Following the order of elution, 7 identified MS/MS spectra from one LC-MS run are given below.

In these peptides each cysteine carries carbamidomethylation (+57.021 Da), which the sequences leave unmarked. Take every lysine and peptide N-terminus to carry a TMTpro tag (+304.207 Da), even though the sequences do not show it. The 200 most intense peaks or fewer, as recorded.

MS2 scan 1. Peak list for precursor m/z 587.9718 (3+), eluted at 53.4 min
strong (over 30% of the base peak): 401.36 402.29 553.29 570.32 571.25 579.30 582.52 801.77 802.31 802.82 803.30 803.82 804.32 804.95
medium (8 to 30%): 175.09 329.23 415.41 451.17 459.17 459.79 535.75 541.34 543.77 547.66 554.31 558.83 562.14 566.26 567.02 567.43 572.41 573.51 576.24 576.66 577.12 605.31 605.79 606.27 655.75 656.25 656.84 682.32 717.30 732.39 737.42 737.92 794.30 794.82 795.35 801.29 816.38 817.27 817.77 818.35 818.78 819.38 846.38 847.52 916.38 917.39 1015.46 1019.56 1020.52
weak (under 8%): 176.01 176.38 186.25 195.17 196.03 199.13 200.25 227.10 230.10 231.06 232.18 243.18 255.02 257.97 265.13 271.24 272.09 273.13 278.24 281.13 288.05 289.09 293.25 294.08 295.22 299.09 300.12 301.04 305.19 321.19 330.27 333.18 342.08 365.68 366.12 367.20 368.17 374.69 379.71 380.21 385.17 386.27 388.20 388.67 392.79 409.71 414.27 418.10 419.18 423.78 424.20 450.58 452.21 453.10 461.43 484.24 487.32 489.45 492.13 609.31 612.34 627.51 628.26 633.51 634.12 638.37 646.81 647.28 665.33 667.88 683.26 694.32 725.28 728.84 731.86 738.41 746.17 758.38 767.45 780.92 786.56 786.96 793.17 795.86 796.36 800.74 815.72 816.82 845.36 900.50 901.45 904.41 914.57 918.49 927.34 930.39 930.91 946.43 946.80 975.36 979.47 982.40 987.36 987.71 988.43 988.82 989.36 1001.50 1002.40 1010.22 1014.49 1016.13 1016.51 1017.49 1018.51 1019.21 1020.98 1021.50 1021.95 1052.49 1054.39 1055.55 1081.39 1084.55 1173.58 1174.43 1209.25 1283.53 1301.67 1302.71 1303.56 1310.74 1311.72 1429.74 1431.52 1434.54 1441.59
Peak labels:
y1 +R: 175.09
y4 +TYN: 553.29
y5 +E: 682.32
y6 +Y: 845.36
y7 +A: 916.38
y8 +A: 987.36
b1 +R: 461.43
b4 +QWA: 846.38
b5 +A: 917.39
b7++ +YE: 605.31
b8++ +T: 656.25
b9++ +Y: 737.42
b10++ +N: 794.82
b5++ or y7++: 459.17
y4 isotope: 554.31
y5 isotope: 683.26
b5 isotope: 918.49
Putative IDs: {"RQWAAYETYNR": "98%"}
Taxon: Streptomyces formicae

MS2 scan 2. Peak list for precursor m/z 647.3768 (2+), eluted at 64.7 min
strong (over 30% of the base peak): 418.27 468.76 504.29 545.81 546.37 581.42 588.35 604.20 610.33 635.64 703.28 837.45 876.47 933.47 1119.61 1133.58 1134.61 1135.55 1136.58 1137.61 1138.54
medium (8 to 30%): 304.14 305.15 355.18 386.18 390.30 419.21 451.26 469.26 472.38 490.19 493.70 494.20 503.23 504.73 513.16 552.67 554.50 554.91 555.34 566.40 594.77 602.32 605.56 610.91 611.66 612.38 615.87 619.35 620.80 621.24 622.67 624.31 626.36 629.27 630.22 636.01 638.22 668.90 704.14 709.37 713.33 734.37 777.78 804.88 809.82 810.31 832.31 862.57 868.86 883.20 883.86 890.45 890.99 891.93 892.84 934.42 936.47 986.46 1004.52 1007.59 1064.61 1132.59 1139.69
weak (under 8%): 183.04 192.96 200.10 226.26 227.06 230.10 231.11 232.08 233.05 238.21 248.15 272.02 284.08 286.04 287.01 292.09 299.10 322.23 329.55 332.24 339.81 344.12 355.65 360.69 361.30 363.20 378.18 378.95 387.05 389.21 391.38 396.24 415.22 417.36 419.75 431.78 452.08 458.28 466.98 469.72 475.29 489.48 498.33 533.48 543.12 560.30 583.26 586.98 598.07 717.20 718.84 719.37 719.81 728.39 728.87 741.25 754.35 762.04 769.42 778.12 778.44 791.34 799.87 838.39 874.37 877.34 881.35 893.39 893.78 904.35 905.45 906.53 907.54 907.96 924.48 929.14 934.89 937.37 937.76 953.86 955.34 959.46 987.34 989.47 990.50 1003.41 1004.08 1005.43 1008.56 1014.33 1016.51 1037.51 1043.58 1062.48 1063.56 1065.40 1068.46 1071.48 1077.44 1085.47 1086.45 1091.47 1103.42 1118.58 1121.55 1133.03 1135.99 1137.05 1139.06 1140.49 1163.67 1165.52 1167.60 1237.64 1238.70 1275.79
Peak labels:
y2 +ER: 304.14
y3 +G: 361.30
y5 +AA: 503.23
y7 +PI: 713.33
y8 +Y: 876.47
b1 +I: 418.27
b2 +Y: 581.42
b5 +PIA: 862.57
b6 +A: 933.47
b8 +GE: 1119.61
y3-NH3: 344.12
y4-NH3: 415.22
a1: 390.30
p-H2O++: 638.22
y8 isotope: 877.34
b6 isotope: 934.42
Putative IDs: {"IYPIAAGER": "90%"}
Taxon: Streptomyces formicae

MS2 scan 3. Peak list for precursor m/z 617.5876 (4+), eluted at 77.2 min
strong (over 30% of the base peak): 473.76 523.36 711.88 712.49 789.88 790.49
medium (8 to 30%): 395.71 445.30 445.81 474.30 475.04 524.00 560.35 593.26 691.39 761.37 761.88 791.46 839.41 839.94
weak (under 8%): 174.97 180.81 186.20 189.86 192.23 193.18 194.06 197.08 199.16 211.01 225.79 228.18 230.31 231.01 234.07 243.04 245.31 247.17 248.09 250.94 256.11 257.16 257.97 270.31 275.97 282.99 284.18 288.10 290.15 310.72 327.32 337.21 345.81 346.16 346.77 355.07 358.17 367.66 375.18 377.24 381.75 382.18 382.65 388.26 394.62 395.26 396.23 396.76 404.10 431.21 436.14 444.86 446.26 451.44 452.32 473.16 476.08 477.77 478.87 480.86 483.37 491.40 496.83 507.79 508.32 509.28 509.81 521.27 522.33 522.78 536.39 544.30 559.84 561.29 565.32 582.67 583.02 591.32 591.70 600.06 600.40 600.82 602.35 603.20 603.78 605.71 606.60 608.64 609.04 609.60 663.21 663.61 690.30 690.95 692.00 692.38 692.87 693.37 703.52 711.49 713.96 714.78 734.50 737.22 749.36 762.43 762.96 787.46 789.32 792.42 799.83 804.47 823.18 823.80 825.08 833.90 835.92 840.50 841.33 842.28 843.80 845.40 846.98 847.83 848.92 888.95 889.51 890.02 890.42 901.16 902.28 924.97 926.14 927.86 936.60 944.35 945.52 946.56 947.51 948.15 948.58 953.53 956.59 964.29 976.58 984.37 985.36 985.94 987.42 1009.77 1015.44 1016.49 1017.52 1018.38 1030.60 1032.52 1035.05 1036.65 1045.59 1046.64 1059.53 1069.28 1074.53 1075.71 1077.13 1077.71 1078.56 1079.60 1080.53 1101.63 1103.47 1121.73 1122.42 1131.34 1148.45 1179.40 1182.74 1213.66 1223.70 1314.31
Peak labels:
y13++: 711.88
y13+++: 475.04
y14++ +V: 761.37
y15++ +G: 789.88
y16++ +V: 839.41
y16+++: 560.35
y17+++ +V: 593.26
b2 +TD: 521.27
b4 +VA: 691.39
b5 +V: 790.49
b5++: 395.71
b6 +V: 889.51
b6++: 445.30
b7 +G: 946.56
b7++: 473.76
b8 +V: 1045.59
b8++ or y10-H2O++: 523.36
b2 isotope: 522.33
b5 isotope: 791.46
b8 isotope: 1046.64
Putative IDs: {"TDVAVVGVPFDTGVSYRPGAR": "90%"}
Taxon: Streptomyces formicae

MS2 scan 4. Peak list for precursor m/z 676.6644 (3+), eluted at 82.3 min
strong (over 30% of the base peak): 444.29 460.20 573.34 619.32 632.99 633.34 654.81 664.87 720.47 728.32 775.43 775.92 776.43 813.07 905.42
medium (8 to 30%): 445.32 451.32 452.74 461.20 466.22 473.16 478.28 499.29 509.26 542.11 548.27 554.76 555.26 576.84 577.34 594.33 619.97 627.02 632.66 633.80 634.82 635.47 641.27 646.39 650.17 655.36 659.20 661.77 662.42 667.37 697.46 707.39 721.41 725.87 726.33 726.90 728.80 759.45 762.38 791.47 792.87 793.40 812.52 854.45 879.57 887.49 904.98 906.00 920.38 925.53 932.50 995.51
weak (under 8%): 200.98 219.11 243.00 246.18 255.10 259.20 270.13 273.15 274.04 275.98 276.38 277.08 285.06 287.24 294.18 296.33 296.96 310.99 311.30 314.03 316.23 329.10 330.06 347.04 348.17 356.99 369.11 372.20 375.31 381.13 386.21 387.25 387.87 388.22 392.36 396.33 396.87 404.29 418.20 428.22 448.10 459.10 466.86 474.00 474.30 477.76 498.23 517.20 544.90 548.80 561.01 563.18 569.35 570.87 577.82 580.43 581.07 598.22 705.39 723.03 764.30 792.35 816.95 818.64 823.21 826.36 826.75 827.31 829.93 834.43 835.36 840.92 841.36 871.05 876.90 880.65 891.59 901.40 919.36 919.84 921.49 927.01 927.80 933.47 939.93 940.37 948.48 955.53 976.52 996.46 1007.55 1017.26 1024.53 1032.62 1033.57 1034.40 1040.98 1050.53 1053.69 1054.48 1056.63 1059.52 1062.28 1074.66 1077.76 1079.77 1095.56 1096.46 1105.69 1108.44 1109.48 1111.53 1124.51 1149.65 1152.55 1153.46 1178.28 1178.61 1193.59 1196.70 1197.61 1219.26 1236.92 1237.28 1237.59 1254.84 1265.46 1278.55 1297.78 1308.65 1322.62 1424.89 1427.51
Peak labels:
y4: 444.29
y5 +E: 573.34
y6 +F: 720.47
y7 +A: 791.47
y7++: 396.33
y8 +E: 920.38
y9 +L: 1033.57
y11++ +AC: 632.99
y12++ +E: 697.46
y13++ +G: 726.33
b1 +S: 392.36
b3 +WG: 635.47
b4 +E: 764.30
b5 +A: 835.36
b6 +C: 995.51
b7 +L: 1108.44
b7++: 554.76
b8 +E: 1237.59
b8++: 619.32
b9 +A: 1308.65
b9++: 654.81
b10++ +F: 728.32
b11++ +E: 792.87
y4 isotope: 445.32
y6 isotope: 721.41
y7 isotope: 792.35
y8 isotope: 921.49
b6 isotope: 996.46
y9 isotope: 1034.40
b7 isotope: 1109.48
Putative IDs: {"SWGEACLEAFEPATR": "90%"}

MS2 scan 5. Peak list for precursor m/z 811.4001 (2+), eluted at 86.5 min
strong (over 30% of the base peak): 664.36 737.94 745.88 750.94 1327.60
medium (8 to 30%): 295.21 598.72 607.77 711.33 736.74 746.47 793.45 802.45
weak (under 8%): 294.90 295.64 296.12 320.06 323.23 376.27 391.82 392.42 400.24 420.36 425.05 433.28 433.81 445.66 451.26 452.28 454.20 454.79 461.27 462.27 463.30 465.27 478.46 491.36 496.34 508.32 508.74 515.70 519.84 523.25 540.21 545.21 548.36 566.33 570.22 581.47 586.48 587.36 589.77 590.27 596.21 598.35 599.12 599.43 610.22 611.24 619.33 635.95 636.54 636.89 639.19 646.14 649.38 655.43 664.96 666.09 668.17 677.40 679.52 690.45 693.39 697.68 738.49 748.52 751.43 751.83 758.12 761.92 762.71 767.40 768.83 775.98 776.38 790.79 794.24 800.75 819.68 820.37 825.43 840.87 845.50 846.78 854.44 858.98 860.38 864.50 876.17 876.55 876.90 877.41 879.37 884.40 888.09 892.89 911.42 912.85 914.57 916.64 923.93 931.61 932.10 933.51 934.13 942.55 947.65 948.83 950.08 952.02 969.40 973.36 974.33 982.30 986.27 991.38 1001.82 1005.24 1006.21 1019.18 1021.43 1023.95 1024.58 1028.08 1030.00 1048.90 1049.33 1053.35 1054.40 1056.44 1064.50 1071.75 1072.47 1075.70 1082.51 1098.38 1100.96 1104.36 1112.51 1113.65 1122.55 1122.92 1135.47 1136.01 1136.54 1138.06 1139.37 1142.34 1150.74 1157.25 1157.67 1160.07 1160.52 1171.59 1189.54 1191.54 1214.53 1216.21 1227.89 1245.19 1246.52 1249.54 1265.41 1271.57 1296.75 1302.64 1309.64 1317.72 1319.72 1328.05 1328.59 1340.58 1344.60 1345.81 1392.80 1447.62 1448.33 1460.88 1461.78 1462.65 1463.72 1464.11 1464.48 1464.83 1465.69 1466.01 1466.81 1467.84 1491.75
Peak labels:
y2 +YL: 295.21
y5 +TGL: 566.33
b1 +F: 452.28
b5: 854.44
b6 +D: 969.40
b7 +S: 1056.44
b8 +T: 1157.67
b9 +G: 1214.53
b10 +L: 1327.60
p-H2O++: 802.45
Putative IDs: {"FEGSEDSTGLYL": "90%"}
Taxon: Streptomyces formicae

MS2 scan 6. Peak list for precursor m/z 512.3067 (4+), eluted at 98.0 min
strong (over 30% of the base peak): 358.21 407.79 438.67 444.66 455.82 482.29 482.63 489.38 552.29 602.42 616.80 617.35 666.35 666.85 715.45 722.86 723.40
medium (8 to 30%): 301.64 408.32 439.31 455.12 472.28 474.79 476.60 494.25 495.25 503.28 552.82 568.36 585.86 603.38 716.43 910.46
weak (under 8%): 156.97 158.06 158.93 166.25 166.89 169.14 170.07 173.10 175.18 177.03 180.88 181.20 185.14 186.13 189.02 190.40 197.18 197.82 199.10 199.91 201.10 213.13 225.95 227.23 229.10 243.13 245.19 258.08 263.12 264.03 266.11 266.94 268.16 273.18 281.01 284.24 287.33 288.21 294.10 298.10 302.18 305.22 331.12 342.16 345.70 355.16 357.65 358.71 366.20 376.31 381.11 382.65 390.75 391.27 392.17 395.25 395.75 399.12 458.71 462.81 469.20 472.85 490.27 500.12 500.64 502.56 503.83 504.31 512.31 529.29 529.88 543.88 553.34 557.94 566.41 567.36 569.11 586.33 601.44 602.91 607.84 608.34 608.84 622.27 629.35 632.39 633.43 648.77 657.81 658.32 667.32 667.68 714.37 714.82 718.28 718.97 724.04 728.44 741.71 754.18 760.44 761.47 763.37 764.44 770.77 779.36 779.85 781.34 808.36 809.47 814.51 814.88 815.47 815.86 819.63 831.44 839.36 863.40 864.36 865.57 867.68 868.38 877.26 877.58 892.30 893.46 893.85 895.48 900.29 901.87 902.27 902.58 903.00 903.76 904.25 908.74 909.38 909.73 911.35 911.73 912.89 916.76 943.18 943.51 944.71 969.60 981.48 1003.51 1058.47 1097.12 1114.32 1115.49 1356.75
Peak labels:
y6++: 395.25
y7++ +S: 438.67
y9++ +NL: 552.29
y10++ +E: 616.80
y11++ +V: 666.35
y11+++: 444.66
y12++ +L: 722.86
y12+++: 482.29
b1 +A: 376.31
b2 +L: 489.38
b3 +I: 602.42
b3++: 301.64
b4 +L: 715.45
b5 +V: 814.51
b5++: 407.79
b7++ +EN: 529.29
b8++ +L: 585.86
b9++ +S: 629.35
y10-H2O++: 607.84
b6++ or b2-NH3: 472.28
y12-H2O+++ or y12-NH3+++: 476.60
b2 isotope: 490.27
b4 isotope: 716.43
Putative IDs: {"ALILVENLSVPFDRR": "99%"}
Taxon: Streptomyces formicae

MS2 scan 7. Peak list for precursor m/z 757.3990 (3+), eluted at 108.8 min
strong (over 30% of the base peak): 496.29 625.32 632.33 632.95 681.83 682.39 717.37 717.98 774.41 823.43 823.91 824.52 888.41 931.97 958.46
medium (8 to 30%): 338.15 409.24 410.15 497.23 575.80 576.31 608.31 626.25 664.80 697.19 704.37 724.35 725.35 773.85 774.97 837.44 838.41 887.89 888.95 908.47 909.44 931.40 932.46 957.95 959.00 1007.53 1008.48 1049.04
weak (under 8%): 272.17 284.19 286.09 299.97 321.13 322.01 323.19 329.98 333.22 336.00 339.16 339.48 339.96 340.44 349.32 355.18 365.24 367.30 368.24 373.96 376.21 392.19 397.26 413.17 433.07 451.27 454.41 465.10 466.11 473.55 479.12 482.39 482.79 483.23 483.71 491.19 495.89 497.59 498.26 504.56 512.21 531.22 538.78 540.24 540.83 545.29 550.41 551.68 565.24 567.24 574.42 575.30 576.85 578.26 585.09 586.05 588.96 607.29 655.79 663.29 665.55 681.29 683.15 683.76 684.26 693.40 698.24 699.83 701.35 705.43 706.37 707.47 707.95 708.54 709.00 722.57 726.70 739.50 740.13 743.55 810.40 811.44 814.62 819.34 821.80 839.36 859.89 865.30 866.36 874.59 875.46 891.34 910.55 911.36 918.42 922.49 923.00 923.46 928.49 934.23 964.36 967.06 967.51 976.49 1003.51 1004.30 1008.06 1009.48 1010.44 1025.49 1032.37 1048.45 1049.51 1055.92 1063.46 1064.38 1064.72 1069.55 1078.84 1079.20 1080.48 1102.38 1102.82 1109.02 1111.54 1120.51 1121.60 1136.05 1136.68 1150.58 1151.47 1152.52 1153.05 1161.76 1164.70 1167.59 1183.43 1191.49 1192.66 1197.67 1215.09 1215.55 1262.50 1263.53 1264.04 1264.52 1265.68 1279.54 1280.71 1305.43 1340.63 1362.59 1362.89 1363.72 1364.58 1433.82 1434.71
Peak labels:
y2 +YR: 338.15
y3 +A: 409.24
y4 +S: 496.29
y5 +E: 625.32
y6 +V: 724.35
y7 +L: 837.44
y8 +A: 908.47
y9 +V: 1007.53
b9: 1150.58
b9++: 575.80
b10++ +L: 632.33
b11++ +V: 681.83
b12++ +A: 717.37
b13++ +L: 774.41
b14++ +V: 823.91
b15++ +E: 888.41
b16++ +S: 931.97
b17++ +A: 967.06
b18++ +Y: 1049.04
y2-NH3: 321.13
y5-H2O: 607.29
y5-NH3: 608.31
b17-H2O++: 957.95
y3 isotope: 410.15
y4 isotope: 497.23
y5 isotope: 626.25
y7 isotope: 838.41
y8 isotope: 909.44
Putative IDs: {"DASTADVDALVALVESAYR": "90%"}
Taxon: Streptomyces formicae

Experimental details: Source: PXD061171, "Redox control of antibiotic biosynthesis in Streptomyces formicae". This one is from Streptomyces formicae. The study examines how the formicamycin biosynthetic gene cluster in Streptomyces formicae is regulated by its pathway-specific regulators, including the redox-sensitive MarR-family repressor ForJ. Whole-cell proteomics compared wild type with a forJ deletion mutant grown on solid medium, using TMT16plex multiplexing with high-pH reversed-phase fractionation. Experimental condition: material: whole-cell biomass; medium: SFM agar; time: 5 days growth. Digestion was done with trypsin. These are CID spectra acquired on Orbitrap Eclipse. Expect fragment mass errors of up to 0.5 m/z.